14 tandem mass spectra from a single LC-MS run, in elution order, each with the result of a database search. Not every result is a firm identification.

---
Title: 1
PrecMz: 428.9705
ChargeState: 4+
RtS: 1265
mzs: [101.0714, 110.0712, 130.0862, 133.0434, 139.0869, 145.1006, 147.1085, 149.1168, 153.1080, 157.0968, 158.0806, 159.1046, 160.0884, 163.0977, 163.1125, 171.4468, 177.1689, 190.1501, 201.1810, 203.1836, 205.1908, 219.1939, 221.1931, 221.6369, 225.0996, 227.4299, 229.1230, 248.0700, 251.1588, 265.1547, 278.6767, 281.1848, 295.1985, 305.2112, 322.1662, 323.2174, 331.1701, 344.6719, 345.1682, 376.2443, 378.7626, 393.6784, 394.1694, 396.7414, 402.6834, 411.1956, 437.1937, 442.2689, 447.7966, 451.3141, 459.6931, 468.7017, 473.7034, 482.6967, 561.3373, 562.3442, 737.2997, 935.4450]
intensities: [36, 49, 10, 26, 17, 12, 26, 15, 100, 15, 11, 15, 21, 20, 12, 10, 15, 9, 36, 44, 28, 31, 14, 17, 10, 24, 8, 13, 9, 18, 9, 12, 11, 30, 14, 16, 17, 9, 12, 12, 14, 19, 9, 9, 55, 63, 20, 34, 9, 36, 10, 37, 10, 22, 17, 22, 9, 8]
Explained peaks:
b4++: 402.6834
imm. H: 110.0712
imm. Q: 101.0714
y1+: 451.3141
b1+: 442.2689
tag ion: 305.2112
imm. C(cam): 133.0434
y2-NH3+: 562.3442
b5++: 482.6967
b4-H2O++: 393.6784
b2++: 265.1547
b1++: 221.6369
b3++: 345.1682
Candidates:
1. (itraq8)-HSC(cam)DC(cam)LGQK(itraq8), probability 80%

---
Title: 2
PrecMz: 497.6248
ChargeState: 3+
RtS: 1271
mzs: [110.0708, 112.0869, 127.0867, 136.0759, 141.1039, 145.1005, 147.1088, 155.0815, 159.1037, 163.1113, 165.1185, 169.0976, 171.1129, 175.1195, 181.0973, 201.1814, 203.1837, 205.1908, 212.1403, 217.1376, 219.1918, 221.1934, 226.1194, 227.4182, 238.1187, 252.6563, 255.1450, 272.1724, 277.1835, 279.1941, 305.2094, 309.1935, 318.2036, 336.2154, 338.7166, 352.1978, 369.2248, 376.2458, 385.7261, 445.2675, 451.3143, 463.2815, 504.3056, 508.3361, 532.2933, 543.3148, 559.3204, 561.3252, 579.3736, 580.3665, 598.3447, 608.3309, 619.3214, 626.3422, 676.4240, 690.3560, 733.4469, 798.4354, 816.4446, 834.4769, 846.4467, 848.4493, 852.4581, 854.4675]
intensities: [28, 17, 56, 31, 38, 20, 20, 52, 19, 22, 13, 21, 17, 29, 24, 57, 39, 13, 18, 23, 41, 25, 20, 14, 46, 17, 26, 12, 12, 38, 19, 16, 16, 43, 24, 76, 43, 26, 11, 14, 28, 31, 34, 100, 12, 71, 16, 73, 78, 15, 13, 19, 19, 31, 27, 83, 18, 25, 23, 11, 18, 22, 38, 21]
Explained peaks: no assignments
Candidates: no peptide assigned

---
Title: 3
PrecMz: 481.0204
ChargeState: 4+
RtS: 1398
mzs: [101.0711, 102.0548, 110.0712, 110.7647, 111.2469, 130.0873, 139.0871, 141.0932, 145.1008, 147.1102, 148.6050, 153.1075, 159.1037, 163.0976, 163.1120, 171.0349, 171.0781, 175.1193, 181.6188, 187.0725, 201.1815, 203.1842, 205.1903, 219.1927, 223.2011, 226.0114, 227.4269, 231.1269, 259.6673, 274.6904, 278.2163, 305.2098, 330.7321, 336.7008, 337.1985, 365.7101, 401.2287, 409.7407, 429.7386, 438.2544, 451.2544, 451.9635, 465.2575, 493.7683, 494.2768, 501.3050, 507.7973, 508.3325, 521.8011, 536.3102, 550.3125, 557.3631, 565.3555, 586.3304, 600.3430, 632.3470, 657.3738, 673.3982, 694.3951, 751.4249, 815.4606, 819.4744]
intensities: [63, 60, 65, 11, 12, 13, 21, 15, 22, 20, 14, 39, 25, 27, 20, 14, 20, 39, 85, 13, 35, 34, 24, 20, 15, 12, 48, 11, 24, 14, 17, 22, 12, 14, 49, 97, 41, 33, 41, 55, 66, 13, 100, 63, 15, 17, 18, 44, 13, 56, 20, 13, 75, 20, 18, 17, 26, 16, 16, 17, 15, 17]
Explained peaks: no assignments
Candidates: no reliable match

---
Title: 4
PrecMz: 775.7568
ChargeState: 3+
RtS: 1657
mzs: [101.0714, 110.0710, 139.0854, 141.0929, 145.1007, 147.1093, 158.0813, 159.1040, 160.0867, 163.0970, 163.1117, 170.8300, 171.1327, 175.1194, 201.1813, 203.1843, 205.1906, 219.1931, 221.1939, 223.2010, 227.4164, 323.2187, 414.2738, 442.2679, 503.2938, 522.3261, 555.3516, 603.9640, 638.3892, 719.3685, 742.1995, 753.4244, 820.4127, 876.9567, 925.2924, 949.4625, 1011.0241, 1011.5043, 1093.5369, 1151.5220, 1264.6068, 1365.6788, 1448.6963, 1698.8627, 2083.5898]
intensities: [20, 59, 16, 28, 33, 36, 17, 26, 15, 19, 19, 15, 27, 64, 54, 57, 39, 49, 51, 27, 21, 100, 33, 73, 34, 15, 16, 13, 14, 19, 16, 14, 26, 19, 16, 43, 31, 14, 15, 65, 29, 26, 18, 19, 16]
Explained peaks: no assignments
Candidates: no confident match

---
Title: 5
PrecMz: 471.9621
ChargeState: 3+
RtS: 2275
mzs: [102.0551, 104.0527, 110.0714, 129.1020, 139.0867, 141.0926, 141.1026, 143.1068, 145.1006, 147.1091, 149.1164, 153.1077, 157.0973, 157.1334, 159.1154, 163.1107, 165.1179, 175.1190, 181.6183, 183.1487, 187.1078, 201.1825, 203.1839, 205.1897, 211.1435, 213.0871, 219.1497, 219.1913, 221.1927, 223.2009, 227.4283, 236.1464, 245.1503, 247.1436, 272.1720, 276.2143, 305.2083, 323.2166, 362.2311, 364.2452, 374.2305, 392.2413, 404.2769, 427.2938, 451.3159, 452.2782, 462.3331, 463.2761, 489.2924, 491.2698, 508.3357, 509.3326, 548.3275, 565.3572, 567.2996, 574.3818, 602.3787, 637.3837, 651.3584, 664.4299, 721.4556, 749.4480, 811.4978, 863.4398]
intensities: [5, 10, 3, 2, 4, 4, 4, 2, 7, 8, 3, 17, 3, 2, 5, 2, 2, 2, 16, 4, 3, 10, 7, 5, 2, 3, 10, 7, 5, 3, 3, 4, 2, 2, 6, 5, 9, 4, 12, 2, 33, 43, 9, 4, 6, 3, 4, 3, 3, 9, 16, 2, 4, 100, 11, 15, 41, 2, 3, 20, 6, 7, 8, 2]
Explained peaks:
b2+: 565.3572
y3+: 664.4299
y1+: 451.3159
y4+: 721.4556
y2-NH3+: 548.3275
Candidates:
1. (itraq8)-LFQGVNK(itraq8), probability 30%

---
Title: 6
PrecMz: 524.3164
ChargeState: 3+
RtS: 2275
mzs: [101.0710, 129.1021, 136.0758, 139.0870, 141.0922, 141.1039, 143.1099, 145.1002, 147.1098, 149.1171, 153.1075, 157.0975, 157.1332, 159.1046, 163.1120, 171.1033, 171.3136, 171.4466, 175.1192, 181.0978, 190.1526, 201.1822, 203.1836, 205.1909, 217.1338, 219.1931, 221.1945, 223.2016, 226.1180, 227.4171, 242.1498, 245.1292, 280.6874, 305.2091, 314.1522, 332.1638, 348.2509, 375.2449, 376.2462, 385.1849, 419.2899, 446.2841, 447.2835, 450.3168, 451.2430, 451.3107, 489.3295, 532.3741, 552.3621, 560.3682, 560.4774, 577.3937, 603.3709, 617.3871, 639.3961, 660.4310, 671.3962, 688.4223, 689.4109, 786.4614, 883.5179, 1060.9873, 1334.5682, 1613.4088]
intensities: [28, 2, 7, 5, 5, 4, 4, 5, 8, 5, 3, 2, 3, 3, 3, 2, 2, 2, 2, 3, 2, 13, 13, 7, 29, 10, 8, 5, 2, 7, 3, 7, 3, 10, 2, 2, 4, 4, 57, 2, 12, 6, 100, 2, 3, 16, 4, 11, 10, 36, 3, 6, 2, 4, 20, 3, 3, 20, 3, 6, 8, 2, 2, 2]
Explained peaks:
b2+: 447.2835
b1+: 376.2462
b3+: 560.3682
int(PF-CO): 217.1338
imm. Q: 101.0710
y3+: 639.3961
b4+: 688.4223
y1+: 451.3107
a2+: 419.2899
a3+: 532.3741
y2+: 552.3621
tag ion: 305.2091
y5+: 883.5179
int(PF): 245.1292
y4+: 786.4614
a1+: 348.2509
a4+: 660.4310
b4-NH3+: 671.3962
int(LQ): 242.1498
int(QP): 226.1180
Candidates:
1. (itraq8)-AALQPFSTK(itraq8), probability 99%
Calculated monoisotopic mass: 1569.9340 Da
Residues the ladder does not order: none

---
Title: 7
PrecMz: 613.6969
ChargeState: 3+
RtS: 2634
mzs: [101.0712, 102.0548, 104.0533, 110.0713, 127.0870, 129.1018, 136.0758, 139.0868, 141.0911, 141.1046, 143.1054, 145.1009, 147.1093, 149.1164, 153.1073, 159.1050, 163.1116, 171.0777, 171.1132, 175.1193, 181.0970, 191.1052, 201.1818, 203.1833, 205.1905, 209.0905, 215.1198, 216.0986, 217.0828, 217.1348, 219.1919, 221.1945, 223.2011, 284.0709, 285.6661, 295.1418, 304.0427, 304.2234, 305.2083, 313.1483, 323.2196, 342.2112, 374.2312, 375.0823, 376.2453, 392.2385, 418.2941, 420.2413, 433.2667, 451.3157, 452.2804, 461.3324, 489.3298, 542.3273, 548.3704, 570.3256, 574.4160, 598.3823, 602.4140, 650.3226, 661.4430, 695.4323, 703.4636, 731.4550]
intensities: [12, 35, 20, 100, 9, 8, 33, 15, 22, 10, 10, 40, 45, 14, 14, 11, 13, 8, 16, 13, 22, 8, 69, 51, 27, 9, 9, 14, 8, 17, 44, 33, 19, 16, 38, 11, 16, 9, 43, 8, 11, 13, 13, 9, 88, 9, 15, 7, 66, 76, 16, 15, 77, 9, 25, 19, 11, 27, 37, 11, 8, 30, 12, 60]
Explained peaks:
b1+: 376.2453
b2+: 489.3298
y1+: 451.3157
b4+: 731.4550
tag ion: 305.2083
b3+: 602.4140
imm. E: 102.0548
y3+: 695.4323
y2+: 598.3823
a2+: 461.3324
a4+: 703.4636
a3+: 574.4160
int(PTN): 313.1483
Candidates:
1. (itraq8)-ALLEPTNTPFK(itraq8), probability 90%
Calculated monoisotopic mass: 1838.0763 Da
Residues the ladder does not order: P5-T8

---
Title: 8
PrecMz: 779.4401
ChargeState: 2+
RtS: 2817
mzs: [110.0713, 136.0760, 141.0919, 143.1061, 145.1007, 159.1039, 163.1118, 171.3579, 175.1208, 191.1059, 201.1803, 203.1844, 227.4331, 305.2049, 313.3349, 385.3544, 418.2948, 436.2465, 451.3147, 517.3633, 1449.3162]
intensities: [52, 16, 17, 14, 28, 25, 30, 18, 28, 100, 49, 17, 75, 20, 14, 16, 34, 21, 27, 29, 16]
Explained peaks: no assignments
Candidates: none found

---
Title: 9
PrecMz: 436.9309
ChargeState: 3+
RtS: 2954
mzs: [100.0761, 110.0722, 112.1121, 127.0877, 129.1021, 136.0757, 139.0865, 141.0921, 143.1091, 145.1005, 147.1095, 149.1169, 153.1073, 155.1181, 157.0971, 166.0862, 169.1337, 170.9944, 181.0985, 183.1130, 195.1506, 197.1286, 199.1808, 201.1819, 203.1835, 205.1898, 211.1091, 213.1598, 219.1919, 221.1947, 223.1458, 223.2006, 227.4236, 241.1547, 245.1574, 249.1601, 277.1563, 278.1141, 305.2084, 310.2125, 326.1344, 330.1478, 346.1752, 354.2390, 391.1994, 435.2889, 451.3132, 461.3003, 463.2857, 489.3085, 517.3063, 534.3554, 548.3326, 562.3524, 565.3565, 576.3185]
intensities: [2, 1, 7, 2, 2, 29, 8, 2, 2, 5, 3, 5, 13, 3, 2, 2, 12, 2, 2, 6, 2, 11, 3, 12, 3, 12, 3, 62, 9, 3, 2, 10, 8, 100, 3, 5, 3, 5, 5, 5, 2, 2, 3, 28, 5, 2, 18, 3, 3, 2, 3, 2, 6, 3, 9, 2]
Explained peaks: no assignments
Candidates: unknown

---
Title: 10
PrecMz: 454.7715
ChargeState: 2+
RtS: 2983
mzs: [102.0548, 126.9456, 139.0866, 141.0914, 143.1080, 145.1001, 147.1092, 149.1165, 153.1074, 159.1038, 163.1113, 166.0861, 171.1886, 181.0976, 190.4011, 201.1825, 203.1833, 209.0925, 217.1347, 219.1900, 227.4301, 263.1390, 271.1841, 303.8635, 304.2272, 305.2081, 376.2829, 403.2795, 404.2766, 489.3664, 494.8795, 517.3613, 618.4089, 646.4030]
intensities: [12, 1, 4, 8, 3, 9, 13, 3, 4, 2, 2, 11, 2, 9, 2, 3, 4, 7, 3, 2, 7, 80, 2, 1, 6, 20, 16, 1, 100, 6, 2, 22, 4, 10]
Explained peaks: no assignments
Candidates: no peptide assigned

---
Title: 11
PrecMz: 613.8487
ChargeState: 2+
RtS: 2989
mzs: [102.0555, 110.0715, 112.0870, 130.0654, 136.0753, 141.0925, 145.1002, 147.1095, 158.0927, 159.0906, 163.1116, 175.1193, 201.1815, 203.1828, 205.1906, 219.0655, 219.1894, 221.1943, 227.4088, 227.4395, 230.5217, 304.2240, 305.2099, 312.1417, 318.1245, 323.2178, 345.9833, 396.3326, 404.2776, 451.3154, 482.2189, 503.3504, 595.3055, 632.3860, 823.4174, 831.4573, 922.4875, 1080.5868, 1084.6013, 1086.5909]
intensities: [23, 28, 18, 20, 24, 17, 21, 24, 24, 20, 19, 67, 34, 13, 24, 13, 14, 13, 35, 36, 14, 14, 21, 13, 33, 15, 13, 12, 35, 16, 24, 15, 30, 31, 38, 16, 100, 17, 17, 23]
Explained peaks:
y1+: 175.1193
y6+: 823.4174
b1+: 404.2776
y2-NH3+: 318.1245
b3+: 632.3860
y4+: 595.3055
y3+: 482.2189
y1-NH3+: 158.0927
imm. E: 102.0555
imm. R-NH3: 112.0870
b2+: 503.3504
Candidates:
1. (itraq8)-VVELFC(cam)R, probability 75%

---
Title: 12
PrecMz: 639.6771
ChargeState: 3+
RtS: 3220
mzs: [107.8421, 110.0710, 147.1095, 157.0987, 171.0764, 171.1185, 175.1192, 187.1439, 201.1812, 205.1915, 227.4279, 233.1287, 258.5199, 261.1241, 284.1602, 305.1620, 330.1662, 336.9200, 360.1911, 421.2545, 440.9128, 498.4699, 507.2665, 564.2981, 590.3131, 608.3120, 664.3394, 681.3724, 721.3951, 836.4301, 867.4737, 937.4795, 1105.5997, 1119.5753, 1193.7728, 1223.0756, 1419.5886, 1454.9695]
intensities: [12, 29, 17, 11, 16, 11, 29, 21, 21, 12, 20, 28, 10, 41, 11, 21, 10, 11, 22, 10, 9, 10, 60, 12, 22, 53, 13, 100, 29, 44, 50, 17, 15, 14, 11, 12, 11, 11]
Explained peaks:
y5+: 681.3724
b2+: 507.2665
b3+: 608.3120
y7+: 867.4737
b5+: 836.4301
int(PY): 261.1241
b4+: 721.3951
y1+: 175.1192
int(PY-CO): 233.1287
b3-H2O+: 590.3131
int(VPY): 360.1911
y2-NH3+: 305.1620
b6+: 937.4795
b8-H2O+: 1119.5753
y5-NH3+: 664.3394
int(SVP): 284.1602
y3+: 421.2545
int(DTI): 330.1662
Candidates:
1. (itraq8)-SDTIDTISVPYVFR, probability 99%
Calculated monoisotopic mass: 1916.0198 Da
Residues the ladder does not order: S1-D2, S8-V9, P10-Y11, V12-F13

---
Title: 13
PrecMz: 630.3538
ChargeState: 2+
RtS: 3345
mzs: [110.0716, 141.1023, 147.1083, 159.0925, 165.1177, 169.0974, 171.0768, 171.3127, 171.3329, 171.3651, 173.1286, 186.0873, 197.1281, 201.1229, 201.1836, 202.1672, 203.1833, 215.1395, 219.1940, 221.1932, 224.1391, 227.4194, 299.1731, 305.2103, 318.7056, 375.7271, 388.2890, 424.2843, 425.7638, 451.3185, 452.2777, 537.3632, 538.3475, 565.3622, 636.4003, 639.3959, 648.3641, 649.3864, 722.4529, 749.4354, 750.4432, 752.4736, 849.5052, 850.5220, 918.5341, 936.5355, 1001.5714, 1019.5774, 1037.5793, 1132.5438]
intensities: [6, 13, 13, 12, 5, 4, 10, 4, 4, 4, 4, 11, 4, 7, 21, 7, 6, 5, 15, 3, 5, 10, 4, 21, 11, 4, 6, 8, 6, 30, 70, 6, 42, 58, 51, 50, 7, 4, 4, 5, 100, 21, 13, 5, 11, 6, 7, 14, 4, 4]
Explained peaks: no assignments
Candidates: no reliable match

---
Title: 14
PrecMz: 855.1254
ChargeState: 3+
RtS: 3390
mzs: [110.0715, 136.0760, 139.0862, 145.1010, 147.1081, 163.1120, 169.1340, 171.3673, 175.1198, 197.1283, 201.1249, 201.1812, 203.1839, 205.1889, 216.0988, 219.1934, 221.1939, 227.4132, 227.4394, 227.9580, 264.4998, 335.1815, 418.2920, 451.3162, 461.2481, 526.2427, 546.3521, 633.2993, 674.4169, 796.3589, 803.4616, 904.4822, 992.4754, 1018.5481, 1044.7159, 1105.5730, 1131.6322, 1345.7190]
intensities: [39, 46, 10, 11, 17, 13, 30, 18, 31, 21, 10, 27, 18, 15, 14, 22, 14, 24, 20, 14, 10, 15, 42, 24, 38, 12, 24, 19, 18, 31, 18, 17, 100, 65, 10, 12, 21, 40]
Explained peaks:
y9+: 992.4754
b7+: 1018.5481
imm. Y: 136.0760
b1+: 418.2920
b10+: 1345.7190
y4+: 461.2481
y1+: 175.1198
y7+: 796.3589
int(PV-CO): 169.1340
b2+: 546.3521
int(PV): 197.1283
b8+: 1131.6322
y6+: 633.2993
b3+: 674.4169
b4+: 803.4616
int(SQ): 216.0988
y10+: 1105.5730
Candidates:
1. (itraq8)-IQQETGGLVDILPVYGDASQR, probability 99%
Calculated monoisotopic mass: 2562.3596 Da
Residues the ladder does not order: T5-G7, V9-D10, P13-V14, G16-D17, A18-Q20

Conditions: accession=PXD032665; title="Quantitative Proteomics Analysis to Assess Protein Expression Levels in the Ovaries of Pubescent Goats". organism=Capra hircus. Sample details: strain: Anhui white goat; material: ovary; itraq mix: prepubertal and pubertal ovaries. The protein sample was treated with trypsin for digestion. MS instrument: Q Exactive HF.